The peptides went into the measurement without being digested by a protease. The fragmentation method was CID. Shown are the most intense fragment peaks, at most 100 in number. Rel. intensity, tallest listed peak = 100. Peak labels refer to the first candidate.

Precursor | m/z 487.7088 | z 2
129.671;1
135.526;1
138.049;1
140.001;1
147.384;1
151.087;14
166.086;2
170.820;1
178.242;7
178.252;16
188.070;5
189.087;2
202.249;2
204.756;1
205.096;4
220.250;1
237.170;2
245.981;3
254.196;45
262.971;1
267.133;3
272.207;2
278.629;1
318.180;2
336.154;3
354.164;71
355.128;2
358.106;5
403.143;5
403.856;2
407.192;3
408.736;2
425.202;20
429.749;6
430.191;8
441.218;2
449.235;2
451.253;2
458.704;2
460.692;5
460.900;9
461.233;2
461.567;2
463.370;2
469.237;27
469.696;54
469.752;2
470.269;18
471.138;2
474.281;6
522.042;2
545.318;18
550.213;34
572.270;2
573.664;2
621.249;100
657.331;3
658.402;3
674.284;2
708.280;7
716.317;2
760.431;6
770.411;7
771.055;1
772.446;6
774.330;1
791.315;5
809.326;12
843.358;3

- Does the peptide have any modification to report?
  None to report.

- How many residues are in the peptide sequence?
  The peptide is 9 residues long.

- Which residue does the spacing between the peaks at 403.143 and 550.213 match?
  A gap of 147.070 fits phenylalanine (F), residue mass 147.068.

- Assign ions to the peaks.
  166.086 is y1 +F, 267.133 is y2 +T, 354.164 is y3 +S, 425.202 is y4 +A, 572.270 is y5 +F, 774.330 is y7 +SD, 403.143 is b4, 550.213 is b5 +F, 621.249 is b6 +A, 708.280 is b7 +S, 809.326 is b8 +T, 336.154 is y3-H2O, 407.192 is y4-H2O, 791.315 is b8-H2O, 189.087 is int ST

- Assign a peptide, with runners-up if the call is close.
  AESDFASTF
Confidence: 99%
Next best: -